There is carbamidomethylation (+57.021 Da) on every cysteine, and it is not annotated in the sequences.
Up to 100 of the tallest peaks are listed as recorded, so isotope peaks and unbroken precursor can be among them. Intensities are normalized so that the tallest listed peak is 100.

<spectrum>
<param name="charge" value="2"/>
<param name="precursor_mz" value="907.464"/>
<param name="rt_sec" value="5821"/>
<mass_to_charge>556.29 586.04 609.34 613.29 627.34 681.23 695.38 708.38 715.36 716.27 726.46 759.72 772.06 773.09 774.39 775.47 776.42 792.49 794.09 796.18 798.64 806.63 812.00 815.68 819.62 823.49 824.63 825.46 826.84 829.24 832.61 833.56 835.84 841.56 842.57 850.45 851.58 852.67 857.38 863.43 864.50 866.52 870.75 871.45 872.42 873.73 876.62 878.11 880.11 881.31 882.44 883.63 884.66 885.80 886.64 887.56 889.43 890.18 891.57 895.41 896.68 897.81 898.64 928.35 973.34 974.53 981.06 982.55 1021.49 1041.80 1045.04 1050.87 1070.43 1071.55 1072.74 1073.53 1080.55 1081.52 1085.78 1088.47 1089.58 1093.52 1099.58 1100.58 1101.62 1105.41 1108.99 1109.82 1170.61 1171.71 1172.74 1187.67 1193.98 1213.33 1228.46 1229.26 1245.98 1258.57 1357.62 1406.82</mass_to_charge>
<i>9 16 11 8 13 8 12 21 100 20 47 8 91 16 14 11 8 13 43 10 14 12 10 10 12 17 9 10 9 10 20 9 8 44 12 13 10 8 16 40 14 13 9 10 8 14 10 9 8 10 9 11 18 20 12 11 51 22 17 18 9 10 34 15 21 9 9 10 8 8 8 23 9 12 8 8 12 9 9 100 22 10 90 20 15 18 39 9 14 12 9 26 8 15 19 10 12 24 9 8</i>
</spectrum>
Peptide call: TIEIVAVDSGNPPLSSTN
Match confidence: confident, 99%
Lower-ranked matches: none
Modifications: none
Calculated mass: 1812.9105 Da
Bonds covered: 7 of 17
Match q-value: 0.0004
Species: Homo sapiens
Measured neutral mass: 1812.913 Da
Order taken from the database: T1-I4, S9-N11, P12-L14, S15-N18
Peak annotations: b(5) (556.29); b(6)-H2O (609.34); b(6) (627.34); b(7)-H2O (708.38); y(7) (715.36); y(7) 13C (716.27); b(7) (726.46); b(8)-H2O (823.49); b(8)-H2O 13C (824.63); b(8) (841.56); b(8) 13C (842.57); p-H2O^2+ (898.64); y(11) (1088.47); y(11) 13C (1089.58); b(11) (1099.58); b(11) 13C (1100.58); y(12) (1187.67); y(13) (1258.57); y(14) (1357.62); b(14) (1406.82)

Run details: Source organism: Homo sapiens. Recorded for this sample: method: Orbitrap Fusion Lumos, chymotrypsin digest, CID. The peptides come from proteins digested with chymotrypsin. Fragment ions were generated by CID. Expect fragment mass errors of up to 0.5 m/z.